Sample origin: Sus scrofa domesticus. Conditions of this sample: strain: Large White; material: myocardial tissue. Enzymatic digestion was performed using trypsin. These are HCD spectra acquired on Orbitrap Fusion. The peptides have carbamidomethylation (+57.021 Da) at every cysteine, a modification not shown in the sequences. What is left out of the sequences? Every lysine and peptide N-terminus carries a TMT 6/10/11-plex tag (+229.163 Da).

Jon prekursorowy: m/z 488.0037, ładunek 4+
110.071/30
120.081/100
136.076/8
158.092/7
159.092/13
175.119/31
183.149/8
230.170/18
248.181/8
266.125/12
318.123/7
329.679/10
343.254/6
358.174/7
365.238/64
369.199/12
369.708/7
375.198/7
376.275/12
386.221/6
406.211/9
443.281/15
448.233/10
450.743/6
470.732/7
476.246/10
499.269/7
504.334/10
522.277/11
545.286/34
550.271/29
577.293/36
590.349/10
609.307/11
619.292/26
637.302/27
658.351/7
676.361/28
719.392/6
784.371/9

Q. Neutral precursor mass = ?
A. From (m/z − 1.00728) × 4 we get 1947.986 Da.

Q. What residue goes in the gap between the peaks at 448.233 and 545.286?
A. Spacing 97.053 -> proline (P), residue mass 97.053.

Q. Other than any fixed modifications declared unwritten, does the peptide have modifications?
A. No reportable modification.

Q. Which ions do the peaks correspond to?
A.
- 175.119: y1 +R
- 448.233: y3 +LC
- 545.286: y4 +P
- 550.271: y13+++
- 658.351: b4
- 329.679: b4++
- 386.221: b5++ +I
- 450.743: b6++ +E
- 499.269: b7++ +P
- 158.092: y1-NH3
- 318.123: y2-NH3
- 358.174: internal PPY
- 110.071: H immonium
- 120.081: F immonium
- 136.076: Y immonium
- 230.170: whole tag

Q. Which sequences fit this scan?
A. AGHYIEPPYFPLCR
Match confidence: 99%
Also possible: none close

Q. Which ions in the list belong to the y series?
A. y1, y3, y4 and y13.

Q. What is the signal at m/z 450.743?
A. The identity of the m/z 450.743 peak is b6++: the first 6 residues (AGHYIE), charge 2+.

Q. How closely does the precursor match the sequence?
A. m/z calculated: 488.0040. Resulting error: -0.6 ppm.